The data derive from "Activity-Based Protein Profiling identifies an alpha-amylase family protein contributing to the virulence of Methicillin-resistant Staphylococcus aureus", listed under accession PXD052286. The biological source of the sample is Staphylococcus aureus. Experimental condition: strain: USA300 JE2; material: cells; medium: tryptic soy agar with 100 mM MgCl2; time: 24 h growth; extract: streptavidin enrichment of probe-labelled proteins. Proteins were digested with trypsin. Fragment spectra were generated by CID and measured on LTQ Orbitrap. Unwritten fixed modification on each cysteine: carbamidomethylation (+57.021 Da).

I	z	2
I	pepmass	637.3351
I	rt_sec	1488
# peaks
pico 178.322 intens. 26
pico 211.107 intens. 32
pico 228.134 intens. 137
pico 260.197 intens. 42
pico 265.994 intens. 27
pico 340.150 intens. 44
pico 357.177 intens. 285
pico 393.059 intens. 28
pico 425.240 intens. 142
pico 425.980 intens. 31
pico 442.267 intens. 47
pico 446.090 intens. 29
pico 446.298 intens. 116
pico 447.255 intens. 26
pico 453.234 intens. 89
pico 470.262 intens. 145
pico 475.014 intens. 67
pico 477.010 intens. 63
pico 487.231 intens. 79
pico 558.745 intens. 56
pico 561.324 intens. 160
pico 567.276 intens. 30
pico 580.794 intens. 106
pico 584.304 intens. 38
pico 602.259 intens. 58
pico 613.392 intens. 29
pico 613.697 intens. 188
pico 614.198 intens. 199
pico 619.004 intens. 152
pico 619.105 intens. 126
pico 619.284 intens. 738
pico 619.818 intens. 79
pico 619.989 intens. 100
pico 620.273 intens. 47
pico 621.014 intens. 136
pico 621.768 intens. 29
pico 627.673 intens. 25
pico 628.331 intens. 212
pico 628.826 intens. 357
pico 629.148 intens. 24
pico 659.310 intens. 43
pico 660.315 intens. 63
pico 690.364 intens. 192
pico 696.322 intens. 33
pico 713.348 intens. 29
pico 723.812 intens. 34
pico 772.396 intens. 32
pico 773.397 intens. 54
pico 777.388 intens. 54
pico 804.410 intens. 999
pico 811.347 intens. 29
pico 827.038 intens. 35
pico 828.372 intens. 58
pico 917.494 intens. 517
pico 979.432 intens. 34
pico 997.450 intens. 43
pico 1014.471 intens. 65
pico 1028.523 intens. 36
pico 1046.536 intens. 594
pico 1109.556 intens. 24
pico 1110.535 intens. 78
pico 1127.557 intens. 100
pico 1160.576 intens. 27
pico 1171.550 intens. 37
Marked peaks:
- 260.197: y2 +IK
- 446.298: y4 +SV
- 561.324: y5 +D
- 690.364: y6 +E
- 804.410: y7 +N
- 917.494: y8 +I
- 1046.536: y9 +E
- 1160.576: y10 +N
- 580.794: y10++
- 228.134: b2 +LN
- 357.177: b3 +E
- 470.262: b4 +I
- 584.304: b5 +N
- 713.348: b6 +E
- 828.372: b7 +D
- 1014.471: b9 +SV
- 1127.557: b10 +I
- 1028.523: y9-H2O
- 211.107: b2-NH3
- 340.150: b3-NH3
- 453.234: b4-NH3
- 567.276: b5-NH3
- 696.322: b6-NH3
- 811.347: b7-NH3
- 997.450: b9-NH3
- 1109.556: b10-H2O
- 1110.535: b10-NH3
- 442.267: a4
- 628.331: precursor-H2O++
- 628.826: precursor-NH3++
Best match: LNEINEDSVIK
Assignment confidence: very high, 99%
Also possible: -
Error: -0.4 ppm | Intensity explained: 62% | Cleavages seen: 9 of 10 | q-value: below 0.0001 | Protein match: Ribonuclease J 1 (rnj1, Q99V09) | Protein positions: 119-129 | Species: Staphylococcus aureus